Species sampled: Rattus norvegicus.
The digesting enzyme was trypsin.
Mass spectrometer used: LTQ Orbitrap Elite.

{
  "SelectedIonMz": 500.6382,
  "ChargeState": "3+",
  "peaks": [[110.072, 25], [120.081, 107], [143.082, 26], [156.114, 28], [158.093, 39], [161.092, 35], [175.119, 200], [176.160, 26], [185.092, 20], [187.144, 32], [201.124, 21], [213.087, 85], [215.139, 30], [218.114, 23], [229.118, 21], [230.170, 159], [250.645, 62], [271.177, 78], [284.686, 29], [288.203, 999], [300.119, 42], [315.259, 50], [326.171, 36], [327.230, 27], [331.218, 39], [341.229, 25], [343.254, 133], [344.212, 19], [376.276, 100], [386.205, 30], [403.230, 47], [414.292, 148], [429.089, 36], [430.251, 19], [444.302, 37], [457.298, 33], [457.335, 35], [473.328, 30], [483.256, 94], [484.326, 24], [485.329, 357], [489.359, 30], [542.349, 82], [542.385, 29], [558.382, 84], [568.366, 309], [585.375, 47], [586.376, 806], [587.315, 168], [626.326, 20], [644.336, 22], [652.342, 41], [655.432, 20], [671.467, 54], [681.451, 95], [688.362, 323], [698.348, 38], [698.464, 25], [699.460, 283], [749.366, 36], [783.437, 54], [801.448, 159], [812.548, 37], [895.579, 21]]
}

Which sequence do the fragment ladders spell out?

The precursor is at m/z 500.6382, its charge is 3+, and its neutral mass is 1498.893 Da.

The y ions, taken from the C-terminus, build up from water plus a proton (19.018):
y1 175.119: +156.101 = R
y2 288.203: +113.084 = L/I
y3 403.230: +115.027 = D
y5 587.315: +184.085 = possibly P + S
y6 688.362: +101.047 = T
y7 801.448: +113.086 = L/I
Intact peptide (MH+) less the final y ion: 698.45 = residues not identified by this step

Here is the b series, read from the N-terminus and starting from a proton (1.007):
b1 343.254: +342.247 = L/I with the terminal +229.16
b2 414.292: +71.038 = A
b3 485.329: +71.037 = A
b4 586.376: +101.047 = T
b5 699.460: +113.084 = L/I
b6 812.548: +113.088 = L/I

That gives [+229.1629]-LAATLLT[184.085]DLR; these steps do not settle the rest. Mass does not tell L from I, so L stands for either.

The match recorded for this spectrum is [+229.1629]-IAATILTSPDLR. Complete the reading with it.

SP accounts for the 184.085 gap (calc. 184.085).
Calculated mass 1498.892 Da; observed 1498.893 Da.

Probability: 99%
Fragment annotation: {"y1": 175.119, "y2": 288.203, "y3": 403.230, "y4^2": 250.645, "y5": 587.315, "y6": 688.362, "y7": 801.448, "b1": 343.254, "b2": 414.292, "b3": 485.329, "b4": 586.376, "b5": 699.460, "b6": 812.548, "y1-NH3": 158.093, "y2-NH3": 271.177, "y3-NH3": 386.205, "y4-NH3": 483.256, "y7-H2O": 783.437, "b4-H2O": 568.366, "b5-H2O": 681.451, "b7-H2O": 895.579, "a1": 315.259, "a3": 457.335, "a4": 558.382, "a5": 671.467, "int AA": 143.082, "int SP": 185.092, "int TI-CO": 187.144, "int DL-CO": 201.124, "int PD": 213.087, "int TI": 215.139, "int DL": 229.118, "int SPD": 300.119, "int PDL": 326.171, "whole tag": 230.170}